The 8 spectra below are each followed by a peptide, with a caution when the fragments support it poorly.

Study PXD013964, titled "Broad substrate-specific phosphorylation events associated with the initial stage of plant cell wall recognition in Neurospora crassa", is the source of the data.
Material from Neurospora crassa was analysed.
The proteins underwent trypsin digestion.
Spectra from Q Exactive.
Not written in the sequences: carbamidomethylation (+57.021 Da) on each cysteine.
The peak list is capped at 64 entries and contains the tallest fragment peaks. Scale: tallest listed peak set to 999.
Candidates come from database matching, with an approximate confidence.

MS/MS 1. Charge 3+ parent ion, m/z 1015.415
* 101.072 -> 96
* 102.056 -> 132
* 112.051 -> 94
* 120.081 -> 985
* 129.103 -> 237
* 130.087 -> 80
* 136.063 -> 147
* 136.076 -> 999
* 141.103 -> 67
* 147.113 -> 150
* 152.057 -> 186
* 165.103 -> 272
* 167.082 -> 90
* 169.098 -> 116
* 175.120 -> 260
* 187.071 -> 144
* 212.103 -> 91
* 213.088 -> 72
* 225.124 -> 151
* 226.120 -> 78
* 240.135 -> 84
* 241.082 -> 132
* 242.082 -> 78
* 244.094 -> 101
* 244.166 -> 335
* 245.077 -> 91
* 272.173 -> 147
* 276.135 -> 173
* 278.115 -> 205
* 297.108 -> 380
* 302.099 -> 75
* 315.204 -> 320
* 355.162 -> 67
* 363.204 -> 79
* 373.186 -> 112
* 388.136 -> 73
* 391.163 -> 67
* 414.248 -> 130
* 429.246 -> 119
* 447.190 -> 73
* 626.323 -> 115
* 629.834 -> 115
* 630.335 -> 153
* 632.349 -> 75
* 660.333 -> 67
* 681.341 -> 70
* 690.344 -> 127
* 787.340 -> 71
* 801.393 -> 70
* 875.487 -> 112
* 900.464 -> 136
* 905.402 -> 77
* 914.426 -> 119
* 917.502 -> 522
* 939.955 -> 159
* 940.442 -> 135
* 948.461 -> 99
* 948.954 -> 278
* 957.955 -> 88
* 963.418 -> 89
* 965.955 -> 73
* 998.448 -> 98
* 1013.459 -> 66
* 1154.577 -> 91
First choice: S(+79.97)QGGARDDQILDGTEDEDEDGVELENR selected as M+2 (0.25); else HYHDDDYSDYNSDYDRPSQSATAPPK (0.15); else Y(+79.97)DETSSWGTEDGESDEAEFQELRKR (0.10); else something unlisted (0.50)
What each peak is (first sequence): 101.07: imm Q, 102.06: imm E, 175.12: y1, 660.33: y5, 914.43: y8-NH3

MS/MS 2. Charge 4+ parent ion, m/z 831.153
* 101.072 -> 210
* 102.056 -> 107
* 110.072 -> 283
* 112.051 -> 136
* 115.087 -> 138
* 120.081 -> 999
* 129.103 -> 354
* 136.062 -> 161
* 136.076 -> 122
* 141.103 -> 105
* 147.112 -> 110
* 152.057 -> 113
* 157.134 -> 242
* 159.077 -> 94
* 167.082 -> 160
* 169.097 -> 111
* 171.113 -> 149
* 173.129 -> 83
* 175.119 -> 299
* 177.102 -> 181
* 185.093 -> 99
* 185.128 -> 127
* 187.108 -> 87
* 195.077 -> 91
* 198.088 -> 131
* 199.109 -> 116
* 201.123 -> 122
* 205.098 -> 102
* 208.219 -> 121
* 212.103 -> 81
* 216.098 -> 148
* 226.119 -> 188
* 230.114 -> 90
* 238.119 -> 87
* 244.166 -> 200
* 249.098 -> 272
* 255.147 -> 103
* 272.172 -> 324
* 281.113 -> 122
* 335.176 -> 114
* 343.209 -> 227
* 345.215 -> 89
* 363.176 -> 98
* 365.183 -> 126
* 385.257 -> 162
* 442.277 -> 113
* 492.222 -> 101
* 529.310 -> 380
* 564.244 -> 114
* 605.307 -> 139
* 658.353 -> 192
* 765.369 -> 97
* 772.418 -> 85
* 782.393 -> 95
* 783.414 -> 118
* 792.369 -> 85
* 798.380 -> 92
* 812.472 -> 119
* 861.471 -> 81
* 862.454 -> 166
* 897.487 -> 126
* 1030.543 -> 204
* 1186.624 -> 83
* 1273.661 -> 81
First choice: ALTETQSSLLGGENT(+79.97)PLHQGVGSTGFESVAPR selected as M+1 (0.25); else ALTET(+79.97)QSSLLGGENTPLHQGVGSTGFESVAPR selected as M+1 (0.15); else ALTETQS(+79.97)SLLGGENTPLHQGVGSTGFESVAPR selected as M+1 (0.15); else ALTETQSS(+79.97)LLGGENTPLHQGVGSTGFESVAPR selected as M+1 (0.10); else something unlisted (0.35)
What each peak is (first sequence): 101.07: imm Q, 102.06: imm E, 110.07: imm H, 120.08: imm F, 157.13: a2, 175.12: y1, 185.13: b2, 255.15: y2-NH3, 272.17: y2, 343.21: y3, 442.28: y4, 529.31: y5, 658.35: y6

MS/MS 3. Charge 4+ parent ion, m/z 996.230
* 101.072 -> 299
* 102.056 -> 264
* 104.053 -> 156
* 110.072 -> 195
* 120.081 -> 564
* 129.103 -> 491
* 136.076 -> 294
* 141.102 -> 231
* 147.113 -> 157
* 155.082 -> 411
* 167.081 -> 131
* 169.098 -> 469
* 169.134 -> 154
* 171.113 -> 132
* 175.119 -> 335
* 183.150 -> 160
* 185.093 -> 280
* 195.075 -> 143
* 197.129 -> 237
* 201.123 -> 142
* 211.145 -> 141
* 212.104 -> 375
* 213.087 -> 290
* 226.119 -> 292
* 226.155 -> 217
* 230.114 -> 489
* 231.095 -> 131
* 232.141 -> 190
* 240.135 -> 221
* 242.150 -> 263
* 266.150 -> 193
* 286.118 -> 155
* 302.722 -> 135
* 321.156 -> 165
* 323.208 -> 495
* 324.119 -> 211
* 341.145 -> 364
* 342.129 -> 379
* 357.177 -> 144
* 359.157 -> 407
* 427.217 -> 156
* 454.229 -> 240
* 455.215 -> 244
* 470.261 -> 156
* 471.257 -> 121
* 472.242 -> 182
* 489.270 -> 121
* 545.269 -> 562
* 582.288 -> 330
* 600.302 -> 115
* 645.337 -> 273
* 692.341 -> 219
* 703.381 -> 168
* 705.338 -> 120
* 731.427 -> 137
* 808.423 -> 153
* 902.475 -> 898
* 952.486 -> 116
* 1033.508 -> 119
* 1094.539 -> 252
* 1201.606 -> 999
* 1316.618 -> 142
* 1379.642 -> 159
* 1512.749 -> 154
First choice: QTELQPGMPAGGAGLHFTNAPPKS(+79.97)PVDPAMPLFPSEGR selected as M+2 (0.80); else something unlisted (0.20)
What each peak is: 101.07: a1, 102.06: imm E, 104.05: imm M, 110.07: imm H, 120.08: imm F, 141.10: int PA-CO, 155.08: int PG, 167.08: int PS-H2O, 169.10: int PA, 169.13: int PV-CO, 171.11: int GL, 175.12: y1, 183.15: int PL-CO, 185.09: int PS, 197.13: int PV, 211.15: int PL, 212.10: b2-H2O, 213.09: b2-NH3, 226.12: int QP, 226.16: int PK, 230.11: b2, 232.14: y2, 242.15: int LQ, 266.15: int APP, 323.21: int PPK, 341.15: b3-H2O, 342.13: b3-NH3, 359.16: b3, 454.23: b4-H2O, 455.22: b4-NH3, 472.24: b4, 545.27: y5, 582.29: b5-H2O, 600.30: b5, 692.34: y6, 902.48: y8, 952.49: y18-H3PO4(2+), 1033.51: y9, 1201.61: y11, 1512.75: y14

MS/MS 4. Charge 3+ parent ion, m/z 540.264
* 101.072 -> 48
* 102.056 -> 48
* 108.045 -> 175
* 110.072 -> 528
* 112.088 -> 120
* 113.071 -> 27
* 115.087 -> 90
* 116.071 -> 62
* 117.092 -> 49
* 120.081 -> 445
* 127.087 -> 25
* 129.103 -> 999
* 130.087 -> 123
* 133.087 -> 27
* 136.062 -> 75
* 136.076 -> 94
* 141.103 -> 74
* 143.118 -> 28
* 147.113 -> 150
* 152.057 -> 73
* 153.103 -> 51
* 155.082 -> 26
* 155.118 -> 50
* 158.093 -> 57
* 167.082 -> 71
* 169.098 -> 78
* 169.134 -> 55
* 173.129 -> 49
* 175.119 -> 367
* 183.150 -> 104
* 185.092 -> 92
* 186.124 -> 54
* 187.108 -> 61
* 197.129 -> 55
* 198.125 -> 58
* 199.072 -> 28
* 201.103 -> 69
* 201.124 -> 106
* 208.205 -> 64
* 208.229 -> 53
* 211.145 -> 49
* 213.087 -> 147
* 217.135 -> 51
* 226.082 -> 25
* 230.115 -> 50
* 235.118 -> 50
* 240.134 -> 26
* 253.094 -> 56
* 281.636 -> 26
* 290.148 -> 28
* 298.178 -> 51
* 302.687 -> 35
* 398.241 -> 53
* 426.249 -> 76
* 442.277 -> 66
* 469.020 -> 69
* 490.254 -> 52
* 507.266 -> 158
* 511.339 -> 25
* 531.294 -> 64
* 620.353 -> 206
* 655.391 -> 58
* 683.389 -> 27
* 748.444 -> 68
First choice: KENSS(+79.97)PFKINAFR selected as M+1 (0.60); else something unlisted (0.40)
What each peak is: 102.06: imm E, 112.09: imm R-NH3, 120.08: imm F, 158.09: y1-NH3, 175.12: y1, 230.12: b4(2+), 240.13: b2-H2O, 507.27: y4, 531.29: y9-H3PO4(2+), 620.35: y5, 748.44: y6

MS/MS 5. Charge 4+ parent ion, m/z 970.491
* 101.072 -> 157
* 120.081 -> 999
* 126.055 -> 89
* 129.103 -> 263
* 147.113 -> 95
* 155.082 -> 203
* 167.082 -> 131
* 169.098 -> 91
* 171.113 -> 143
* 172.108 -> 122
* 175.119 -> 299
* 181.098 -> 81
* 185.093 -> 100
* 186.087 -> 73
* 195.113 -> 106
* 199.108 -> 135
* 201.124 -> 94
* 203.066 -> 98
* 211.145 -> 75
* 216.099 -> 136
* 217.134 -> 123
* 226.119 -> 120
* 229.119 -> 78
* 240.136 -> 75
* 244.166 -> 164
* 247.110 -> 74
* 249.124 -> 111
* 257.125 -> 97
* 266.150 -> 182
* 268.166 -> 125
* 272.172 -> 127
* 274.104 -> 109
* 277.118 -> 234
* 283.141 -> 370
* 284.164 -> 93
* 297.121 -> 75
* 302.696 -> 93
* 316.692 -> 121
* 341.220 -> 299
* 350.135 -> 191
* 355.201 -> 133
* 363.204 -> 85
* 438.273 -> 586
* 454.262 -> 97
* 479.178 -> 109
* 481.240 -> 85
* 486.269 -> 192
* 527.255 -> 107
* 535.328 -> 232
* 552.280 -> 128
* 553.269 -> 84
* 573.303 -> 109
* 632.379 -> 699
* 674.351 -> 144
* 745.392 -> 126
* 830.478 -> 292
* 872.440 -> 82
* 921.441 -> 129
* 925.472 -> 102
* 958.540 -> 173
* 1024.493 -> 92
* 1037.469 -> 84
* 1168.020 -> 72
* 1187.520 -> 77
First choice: NTPSVAPLTS(+79.97)PFPGQPGIASPPPAGPFQQGAPTPPPPPK selected as M+2 (0.35); else NTPSVAPLTSPFPGQPGIAS(+79.97)PPPAGPFQQGAPTPPPPPK selected as M+2 (0.10); else NTPS(+79.97)VAPLTSPFPGQPGIASPPPAGPFQQGAPTPPPPPK selected as M+2 (0.10); else NTPSVAPLT(+79.97)SPFPGQPGIASPPPAGPFQQGAPTPPPPPK selected as M+2 (0.05); else something unlisted (0.40)
What each peak is (first sequence): 101.07: imm Q, 120.08: imm F, 129.10: y1-H2O, 147.11: y1, 155.08: int PG, 167.08: int PS-H2O, 169.10: int AP, 171.11: y3(2+), 181.10: int TP-H2O, 185.09: int PS, 186.09: int GQ, 195.11: int PP, 199.11: int TP, 211.15: int PL, 216.10: b2, 226.12: int QP, 244.17: y2, 257.13: int QQ, 266.15: int PPA, 268.17: y5(2+), 283.14: int PGQ, 316.69: y6(2+), 341.22: y3, 355.20: int PSVA, 363.20: int PPPA, 438.27: y4, 481.24: b5-H2O, 486.27: int PPPPP, 535.33: y5, 552.28: b6-H2O, 553.27: b6-NH3, 632.38: y6, 830.48: y8, 958.54: y10

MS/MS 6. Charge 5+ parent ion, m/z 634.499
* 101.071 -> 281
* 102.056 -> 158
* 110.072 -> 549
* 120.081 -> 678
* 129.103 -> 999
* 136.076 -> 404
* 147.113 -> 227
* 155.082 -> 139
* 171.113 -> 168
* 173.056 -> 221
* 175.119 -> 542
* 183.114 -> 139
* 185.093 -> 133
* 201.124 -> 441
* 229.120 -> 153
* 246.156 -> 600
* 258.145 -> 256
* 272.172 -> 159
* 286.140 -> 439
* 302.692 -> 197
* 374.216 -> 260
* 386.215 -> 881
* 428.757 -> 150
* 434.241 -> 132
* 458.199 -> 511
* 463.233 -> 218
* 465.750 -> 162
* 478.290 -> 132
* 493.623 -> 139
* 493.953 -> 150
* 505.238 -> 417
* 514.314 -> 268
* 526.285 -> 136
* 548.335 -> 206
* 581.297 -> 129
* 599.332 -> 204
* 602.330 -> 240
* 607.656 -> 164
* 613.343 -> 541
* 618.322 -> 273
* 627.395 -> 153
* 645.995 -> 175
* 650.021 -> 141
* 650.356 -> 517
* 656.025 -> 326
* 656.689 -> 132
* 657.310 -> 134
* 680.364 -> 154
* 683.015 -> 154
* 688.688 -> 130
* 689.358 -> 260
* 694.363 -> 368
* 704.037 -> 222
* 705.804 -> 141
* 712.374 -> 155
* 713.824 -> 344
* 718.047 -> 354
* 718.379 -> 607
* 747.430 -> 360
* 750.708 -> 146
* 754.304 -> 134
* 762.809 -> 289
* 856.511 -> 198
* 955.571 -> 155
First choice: DLEHRKS(+79.97)FDDSNLGDGPTM(+15.99)VTQLKPNR selected as M+2 (0.65); else DLEHRKSFDDS(+79.97)NLGDGPTM(+15.99)VTQLKPNR selected as M+2 (0.25)
Source protein: Protein transporter sec72 (NCU07658, Q7SAX4)
Species: Neurospora crassa
What each peak is (first sequence): 101.07: imm Q, 102.06: imm E, 110.07: imm H, 120.08: imm F, 175.12: y1, 201.12: a2, 229.12: b2, 286.14: int LGD, 386.22: y3, 428.76: y7(2+), 434.24: y11(3+), 478.29: y8(2+), 514.31: y4, 602.33: y10(2+), 627.40: y5, 713.82: b12-H3PO4(2+), 754.30: b12-NH3(2+), 762.81: b12(2+), 856.51: y7, 955.57: y8

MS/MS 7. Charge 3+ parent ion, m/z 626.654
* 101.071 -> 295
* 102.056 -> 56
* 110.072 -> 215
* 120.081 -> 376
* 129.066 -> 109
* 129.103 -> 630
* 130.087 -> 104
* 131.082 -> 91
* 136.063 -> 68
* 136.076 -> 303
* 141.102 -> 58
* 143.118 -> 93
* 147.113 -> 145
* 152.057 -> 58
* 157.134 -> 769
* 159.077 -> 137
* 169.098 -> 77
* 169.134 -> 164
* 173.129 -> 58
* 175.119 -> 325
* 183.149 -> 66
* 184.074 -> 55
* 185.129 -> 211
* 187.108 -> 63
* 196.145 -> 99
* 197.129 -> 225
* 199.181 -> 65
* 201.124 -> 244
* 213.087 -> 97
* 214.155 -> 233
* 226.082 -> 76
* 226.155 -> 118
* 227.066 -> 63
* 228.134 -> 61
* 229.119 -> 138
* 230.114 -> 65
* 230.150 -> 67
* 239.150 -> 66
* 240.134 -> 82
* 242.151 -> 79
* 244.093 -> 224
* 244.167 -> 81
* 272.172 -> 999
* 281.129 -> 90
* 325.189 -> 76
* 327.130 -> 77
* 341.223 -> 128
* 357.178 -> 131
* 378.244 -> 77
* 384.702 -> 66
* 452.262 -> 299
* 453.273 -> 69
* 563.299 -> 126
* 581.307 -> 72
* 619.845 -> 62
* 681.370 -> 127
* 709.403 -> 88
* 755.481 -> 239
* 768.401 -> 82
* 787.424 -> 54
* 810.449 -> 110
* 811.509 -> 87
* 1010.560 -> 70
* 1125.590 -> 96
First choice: ALQDIIDSLTKEPT(+79.97)PR selected as M+1 (0.98)
Bonds covered: 3 of 15
Source protein: Histone-lysine N-methyltransferase, H3 lysine-36 specific (set-2, Q7RZU4)
Species: Neurospora crassa
Residues whose order the peaks leave open: A1-L2, Q3-T14
What each peak is: 101.07: imm Q, 102.06: imm E, 157.13: a2, 175.12: y1, 185.13: b2, 272.17: y2, 357.18: int LQD, 452.26: y4-H3PO4, 563.30: y10-H3PO4(2+), 581.31: y5-H3PO4, 619.85: y11-H3PO4(2+), 709.40: y6-H3PO4, 810.45: y7-H3PO4, 1010.56: y9-H3PO4, 1125.59: y10-H3PO4

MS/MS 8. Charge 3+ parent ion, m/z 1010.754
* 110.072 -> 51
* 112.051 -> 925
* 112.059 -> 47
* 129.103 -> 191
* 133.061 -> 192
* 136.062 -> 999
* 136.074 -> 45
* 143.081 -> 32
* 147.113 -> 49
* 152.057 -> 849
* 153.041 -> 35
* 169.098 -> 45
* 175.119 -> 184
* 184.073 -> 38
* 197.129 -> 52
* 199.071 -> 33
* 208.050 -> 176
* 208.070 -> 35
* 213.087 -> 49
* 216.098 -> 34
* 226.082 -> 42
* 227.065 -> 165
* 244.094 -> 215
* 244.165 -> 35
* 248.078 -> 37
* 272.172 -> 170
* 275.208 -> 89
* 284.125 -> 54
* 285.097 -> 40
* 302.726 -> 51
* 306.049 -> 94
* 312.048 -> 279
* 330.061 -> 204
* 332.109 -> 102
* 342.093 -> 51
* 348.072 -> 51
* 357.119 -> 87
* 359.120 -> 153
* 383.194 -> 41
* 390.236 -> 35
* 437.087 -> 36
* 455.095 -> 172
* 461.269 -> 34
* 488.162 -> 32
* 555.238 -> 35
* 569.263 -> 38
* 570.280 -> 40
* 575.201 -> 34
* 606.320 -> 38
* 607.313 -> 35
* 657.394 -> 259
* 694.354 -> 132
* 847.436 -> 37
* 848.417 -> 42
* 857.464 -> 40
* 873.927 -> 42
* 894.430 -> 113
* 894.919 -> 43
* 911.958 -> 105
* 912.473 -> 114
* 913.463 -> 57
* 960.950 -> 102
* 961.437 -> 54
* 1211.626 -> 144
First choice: DQDES(+79.97)PATESTEDVSM(+15.99)PDAAAEPVADKK selected as M+1 (0.45); else DQDESPATES(+79.97)TEDVSM(+15.99)PDAAAEPVADKK selected as M+1 (0.15); else DQDESPAT(+79.97)ESTEDVSM(+15.99)PDAAAEPVADKK selected as M+1 (0.15); else DQDESPATEST(+79.97)EDVSM(+15.99)PDAAAEPVADKK selected as M+1 (0.10); else something unlisted (0.15)
Source protein: ATP-dependent RNA helicase dbp-3 (dbp-3, Q7S5R1)
Species: Neurospora crassa
What each peak is (first sequence): 129.10: y1-H2O, 147.11: y1, 216.10: a2, 226.08: b2-H2O, 227.07: b2-NH3, 244.09: b2, 275.21: y2, 342.09: b3-NH3, 359.12: b3, 390.24: y3, 461.27: y4, 488.16: b4, 606.32: y12(2+), 657.39: y6, 894.92: y17(2+), 1211.63: y12